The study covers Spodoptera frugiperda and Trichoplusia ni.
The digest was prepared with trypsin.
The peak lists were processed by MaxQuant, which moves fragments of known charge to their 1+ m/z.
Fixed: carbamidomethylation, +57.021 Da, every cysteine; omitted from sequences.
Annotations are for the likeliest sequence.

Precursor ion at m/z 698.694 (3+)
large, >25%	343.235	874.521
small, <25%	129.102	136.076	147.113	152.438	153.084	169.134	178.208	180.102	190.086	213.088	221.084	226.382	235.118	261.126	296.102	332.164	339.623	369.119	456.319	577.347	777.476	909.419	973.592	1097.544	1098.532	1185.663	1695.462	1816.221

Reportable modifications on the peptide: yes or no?
Yes, specifically oxidation on M2.

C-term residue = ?
It is lysine (K).

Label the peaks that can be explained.
- 147.113: y1 +K
- 343.235: y3 +PV
- 577.347: y5 +PH
- 777.476: y7 +SL
- 874.521: y8 +P
- 973.592: y9 +V
- 1185.663: y11 +PD
- 261.126: b2 +LM[Oxidation]
- 332.164: b3 +A
- 909.419: b8
- 129.102: y1-H2O
- 213.088: int(PD)
- 235.118: int(PH)
- 136.076: imm(Y)

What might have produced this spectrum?
* LM[Oxidation]AATYQNPDVPSLPHPVK (prob. 0.99)

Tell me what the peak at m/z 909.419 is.
The identity of the m/z 909.419 peak is b8: the first 8 residues (LMAATYQN), charge 1+.